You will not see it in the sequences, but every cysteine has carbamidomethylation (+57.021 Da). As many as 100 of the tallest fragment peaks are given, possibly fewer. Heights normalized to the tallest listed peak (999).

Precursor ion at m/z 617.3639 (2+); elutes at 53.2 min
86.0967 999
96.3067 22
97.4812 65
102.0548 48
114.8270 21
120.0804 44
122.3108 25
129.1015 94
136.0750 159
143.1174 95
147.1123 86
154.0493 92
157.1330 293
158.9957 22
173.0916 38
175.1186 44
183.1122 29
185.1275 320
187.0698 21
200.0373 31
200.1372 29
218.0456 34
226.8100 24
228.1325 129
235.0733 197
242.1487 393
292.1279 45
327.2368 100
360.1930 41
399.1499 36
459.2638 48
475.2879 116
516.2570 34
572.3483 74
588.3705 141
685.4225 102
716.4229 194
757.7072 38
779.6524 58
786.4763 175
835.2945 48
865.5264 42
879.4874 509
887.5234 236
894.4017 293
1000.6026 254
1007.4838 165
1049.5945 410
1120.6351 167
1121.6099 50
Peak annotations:
imm L/I	86.0967
y1-H2O	129.1015
imm Y	136.0750
y1	147.1123
a2	157.1330
b2	185.1275
int. IN-CO	200.1372
int. IN	228.1325
b3	242.1487
int. YQ	292.1279
y4	475.2879
y5	588.3705
y6	716.4229
y7	879.4874
y9	1049.5945
y10	1120.6351
Candidate sequences:
1. IAGLYQINTIK: 99%
Modified residues: none; Formula: C57H96N14O16; Monoisotopic mass: 1232.7129 Da; Precursor mass error: +0.3 ppm; Bond coverage: 8 of 10; From protein: DNA/RNA-binding protein Alba-like domain-containing protein (GSPATT00036631001, A0CAN3); Protein positions: 79-89; Taxon: Paramecium tetraurelia; Measured neutral mass: 1232.713 Da; Stretches of unproven order: N8-I10

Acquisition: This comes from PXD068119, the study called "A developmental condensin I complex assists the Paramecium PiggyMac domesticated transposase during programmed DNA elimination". Material from Paramecium tetraurelia was analysed. enzyme=trypsin. MS used: timsTOF Pro 2.